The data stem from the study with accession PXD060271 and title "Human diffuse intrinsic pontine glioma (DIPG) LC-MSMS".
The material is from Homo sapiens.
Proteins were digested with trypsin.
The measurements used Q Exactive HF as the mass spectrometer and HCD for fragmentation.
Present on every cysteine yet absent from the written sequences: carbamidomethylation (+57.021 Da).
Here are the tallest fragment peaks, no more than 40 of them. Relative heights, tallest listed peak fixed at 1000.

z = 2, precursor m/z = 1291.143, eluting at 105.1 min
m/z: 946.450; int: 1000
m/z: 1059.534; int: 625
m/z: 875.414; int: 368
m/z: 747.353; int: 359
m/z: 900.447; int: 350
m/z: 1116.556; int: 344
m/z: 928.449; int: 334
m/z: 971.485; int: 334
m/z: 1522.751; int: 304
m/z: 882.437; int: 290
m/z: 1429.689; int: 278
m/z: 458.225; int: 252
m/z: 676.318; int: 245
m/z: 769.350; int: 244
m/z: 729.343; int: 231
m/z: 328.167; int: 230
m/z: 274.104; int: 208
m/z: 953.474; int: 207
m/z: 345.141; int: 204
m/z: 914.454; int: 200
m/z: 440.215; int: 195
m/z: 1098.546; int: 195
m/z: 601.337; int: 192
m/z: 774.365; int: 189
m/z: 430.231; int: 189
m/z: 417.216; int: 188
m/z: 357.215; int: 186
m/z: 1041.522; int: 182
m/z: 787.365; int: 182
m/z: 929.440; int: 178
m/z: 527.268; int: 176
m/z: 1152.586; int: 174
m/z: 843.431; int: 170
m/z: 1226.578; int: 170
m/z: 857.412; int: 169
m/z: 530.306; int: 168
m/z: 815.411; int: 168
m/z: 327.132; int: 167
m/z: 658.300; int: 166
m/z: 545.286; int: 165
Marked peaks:
1152.586,y11
1522.751,y15
357.215,b4
676.318,b7 +MGM
747.353,b8 +A
875.414,b9 +Q
946.450,b10 +A
1059.534,b11 +L
1116.556,b12 +G
1429.689,b15 +PDT
527.268,b6-H2O
658.300,b7-H2O
729.343,b8-H2O
928.449,b10-H2O
1041.522,b11-H2O
1098.546,b12-H2O
274.104,int GSE
345.141,int AGSE
417.216,int PFTA
601.337,int PFTAIA
Candidate sequences:
#1 TAIAMGMAQALGPDTPFTAIAGSEIF | 0.90
Mods: none
Formula: C115H181N27O36S2
Observed mass: 2580.271 Da